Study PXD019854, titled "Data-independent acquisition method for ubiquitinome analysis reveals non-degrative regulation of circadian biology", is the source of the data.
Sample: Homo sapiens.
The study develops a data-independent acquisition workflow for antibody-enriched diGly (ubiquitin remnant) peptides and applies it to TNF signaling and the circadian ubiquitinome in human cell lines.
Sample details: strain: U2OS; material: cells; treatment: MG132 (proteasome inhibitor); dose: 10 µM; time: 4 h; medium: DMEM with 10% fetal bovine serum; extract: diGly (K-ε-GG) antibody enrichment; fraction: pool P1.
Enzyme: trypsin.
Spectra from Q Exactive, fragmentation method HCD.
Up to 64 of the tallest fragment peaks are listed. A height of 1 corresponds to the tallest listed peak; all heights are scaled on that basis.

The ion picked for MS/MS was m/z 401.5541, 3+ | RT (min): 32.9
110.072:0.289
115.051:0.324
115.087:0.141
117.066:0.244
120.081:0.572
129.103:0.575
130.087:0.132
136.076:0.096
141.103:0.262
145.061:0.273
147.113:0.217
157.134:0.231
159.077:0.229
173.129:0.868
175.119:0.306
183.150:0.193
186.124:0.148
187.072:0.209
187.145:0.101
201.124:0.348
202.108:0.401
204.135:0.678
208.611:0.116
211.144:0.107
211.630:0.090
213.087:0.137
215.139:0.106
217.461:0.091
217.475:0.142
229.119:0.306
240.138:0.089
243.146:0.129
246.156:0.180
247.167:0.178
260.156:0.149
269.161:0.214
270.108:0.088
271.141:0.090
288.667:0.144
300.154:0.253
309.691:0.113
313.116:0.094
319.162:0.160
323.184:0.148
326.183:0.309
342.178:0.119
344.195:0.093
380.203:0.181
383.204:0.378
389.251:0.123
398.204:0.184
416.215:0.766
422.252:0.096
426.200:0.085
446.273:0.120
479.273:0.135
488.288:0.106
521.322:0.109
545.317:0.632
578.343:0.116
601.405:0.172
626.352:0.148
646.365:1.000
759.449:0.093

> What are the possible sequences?
GSIDAITGK[GG]AR
Match confidence: 0.99
Could also be: none found

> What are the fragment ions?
[(117.066, "a2"), (145.061, "b2"), (175.119, "y1"), (246.156, "y2"), (300.154, "int. IDA"), (426.200, "b5-H2O"), (545.317, "y4"), (646.365, "y5"), (759.449, "y6")]

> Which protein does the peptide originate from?
Plexin-D1 (PLXND1, Q9Y4D7), residues 1528 to 1538.